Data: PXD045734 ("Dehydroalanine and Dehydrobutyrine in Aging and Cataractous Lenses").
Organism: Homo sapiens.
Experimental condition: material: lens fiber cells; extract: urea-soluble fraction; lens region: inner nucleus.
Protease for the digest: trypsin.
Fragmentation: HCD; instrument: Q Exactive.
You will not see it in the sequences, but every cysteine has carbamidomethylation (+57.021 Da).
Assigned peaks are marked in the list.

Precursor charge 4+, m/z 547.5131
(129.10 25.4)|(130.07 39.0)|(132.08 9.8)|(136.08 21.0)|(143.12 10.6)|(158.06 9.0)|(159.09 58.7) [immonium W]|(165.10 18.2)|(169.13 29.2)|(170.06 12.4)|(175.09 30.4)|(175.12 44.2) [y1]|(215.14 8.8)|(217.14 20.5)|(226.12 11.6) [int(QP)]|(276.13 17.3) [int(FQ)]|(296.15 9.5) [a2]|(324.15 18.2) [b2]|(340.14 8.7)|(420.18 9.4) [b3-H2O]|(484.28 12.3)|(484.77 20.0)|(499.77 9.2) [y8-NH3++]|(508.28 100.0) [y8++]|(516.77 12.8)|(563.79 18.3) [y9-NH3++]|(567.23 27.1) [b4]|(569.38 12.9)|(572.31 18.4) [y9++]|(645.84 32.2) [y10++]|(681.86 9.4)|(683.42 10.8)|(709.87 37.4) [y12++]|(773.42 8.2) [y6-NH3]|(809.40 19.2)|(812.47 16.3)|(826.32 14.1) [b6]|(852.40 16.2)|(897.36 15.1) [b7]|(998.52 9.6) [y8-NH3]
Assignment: HWNEW[Oxidation]GAFQPQMQSLRR (low)